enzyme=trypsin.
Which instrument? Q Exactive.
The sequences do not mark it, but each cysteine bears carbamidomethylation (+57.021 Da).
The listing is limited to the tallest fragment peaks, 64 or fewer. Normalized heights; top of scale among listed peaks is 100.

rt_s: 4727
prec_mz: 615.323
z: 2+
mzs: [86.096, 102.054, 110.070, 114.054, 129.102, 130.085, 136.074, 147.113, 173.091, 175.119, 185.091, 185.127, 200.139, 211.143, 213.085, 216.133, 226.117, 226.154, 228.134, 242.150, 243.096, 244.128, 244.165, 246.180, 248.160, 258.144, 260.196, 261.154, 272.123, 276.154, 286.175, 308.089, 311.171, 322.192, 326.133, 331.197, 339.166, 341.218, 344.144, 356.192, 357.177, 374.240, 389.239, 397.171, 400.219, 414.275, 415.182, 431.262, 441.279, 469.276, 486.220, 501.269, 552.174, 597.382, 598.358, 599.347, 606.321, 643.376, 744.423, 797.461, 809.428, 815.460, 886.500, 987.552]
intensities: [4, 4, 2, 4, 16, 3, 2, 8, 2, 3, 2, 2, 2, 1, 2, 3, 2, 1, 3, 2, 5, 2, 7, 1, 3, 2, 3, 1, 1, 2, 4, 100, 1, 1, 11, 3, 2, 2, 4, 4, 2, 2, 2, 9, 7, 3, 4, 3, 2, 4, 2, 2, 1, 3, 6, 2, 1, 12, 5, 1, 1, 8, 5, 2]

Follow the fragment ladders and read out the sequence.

The precursor ion at m/z 615.323 carries charge 2+, so its neutral mass is 1228.631 Da.

Starting from water plus a proton (19.018), the y series reads from the C-terminus:
y1 147.113: +128.095 = K
y2 244.165: +97.052 = P
y ion 643.376: +399.211 = a gap, left open
y ion 744.423: +101.047 = T
y ion 815.460: +71.037 = A
y ion 886.500: +71.040 = A
y ion 987.552: +101.052 = T
From the last y ion to the intact peptide (MH+): 242.09 = tentatively N + Q, order unknown

b series, N-terminal residue first, counted from a proton (1.007):
b1 114.054: +113.047 = A with the terminal +42.01
b2 243.096: +129.042 = E
b3 344.144: +101.048 = T
b4 415.182: +71.038 = A
b5 486.220: +71.038 = A

From these steps alone: (+42.01)-AETAAT<gap 399.211>PK.

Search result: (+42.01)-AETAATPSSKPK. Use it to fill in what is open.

The gap of 399.211 is PSSK, calculated 399.212.
Whole peptide: calculated 1228.630 Da, measured 1228.631.

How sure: 0.99
Peak annotations:
ion	m/z
y1-H2O	129.102
y6	643.376
b3-H2O	326.133
b4-H2O	397.171
y8	815.460
y1	147.113
y2	244.165
internal PSSK	400.219
y7	744.423
b2	243.096
y9	886.500
b3	344.144
immonium E	102.054
b1	114.054
b4	415.182
y1-NH3	130.085
y10	987.552
internal ATPS	357.177
internal TAA	244.128
y4-H2O	441.279
b5	486.220
internal TAA-H2O	226.117
precursor-H2O^2+	606.321
y6^2+	322.192
y2-H2O	226.154
internal PSS	272.123